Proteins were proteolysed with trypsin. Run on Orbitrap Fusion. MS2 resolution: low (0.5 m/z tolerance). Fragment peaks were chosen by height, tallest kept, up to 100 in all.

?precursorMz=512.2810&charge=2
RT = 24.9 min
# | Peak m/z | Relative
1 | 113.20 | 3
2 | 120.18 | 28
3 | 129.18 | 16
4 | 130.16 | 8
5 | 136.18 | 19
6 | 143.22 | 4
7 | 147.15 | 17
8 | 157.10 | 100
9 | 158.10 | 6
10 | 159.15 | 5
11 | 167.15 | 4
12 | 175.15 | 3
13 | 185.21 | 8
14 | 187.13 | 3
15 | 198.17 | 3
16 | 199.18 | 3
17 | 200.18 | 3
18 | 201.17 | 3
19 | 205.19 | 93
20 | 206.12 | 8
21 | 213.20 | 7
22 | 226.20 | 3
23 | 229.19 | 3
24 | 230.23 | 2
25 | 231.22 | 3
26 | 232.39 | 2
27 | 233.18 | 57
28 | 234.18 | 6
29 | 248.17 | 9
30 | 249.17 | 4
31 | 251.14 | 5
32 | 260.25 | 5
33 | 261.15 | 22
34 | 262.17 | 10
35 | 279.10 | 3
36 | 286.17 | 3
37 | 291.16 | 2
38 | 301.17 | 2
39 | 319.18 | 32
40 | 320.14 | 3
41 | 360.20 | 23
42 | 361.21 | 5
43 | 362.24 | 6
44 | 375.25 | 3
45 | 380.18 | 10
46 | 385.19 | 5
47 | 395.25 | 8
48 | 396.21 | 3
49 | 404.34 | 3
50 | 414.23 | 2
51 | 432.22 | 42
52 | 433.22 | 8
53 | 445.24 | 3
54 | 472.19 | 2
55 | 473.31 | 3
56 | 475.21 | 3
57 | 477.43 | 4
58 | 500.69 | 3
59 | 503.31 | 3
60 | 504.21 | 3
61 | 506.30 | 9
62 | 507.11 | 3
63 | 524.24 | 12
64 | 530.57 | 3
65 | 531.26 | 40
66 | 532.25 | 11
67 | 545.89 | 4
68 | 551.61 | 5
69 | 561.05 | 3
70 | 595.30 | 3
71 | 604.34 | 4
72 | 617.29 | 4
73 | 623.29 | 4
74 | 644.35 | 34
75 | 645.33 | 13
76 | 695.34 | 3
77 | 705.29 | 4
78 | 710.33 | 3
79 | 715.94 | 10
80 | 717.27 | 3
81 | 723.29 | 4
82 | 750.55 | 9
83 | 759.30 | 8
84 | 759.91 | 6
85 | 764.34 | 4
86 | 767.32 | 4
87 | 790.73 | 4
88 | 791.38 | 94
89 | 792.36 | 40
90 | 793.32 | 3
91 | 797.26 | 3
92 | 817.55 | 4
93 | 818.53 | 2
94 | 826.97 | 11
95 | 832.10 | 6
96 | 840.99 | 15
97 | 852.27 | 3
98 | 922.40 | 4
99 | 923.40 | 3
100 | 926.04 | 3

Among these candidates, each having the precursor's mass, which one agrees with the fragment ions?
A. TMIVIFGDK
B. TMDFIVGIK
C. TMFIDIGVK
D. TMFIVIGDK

D, that is, TMFIVIGDK.

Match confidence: 99%
Ion assignments: 147.15 is y1, 262.17 is y2, 319.18 is y3, 432.22 is y4, 531.26 is y5, 644.35 is y6, 791.38 is y7, 233.18 is b2, 380.18 is b3, 129.18 is y1-H2O, 301.17 is y3-H2O, 414.23 is y4-H2O, 362.24 is b3-H2O, 475.21 is b4-H2O, 205.19 is a2, 120.18 is imm. F, 433.22 is y4 13C, 532.25 is y5 13C, 645.33 is y6 13C, 792.36 is y7 13C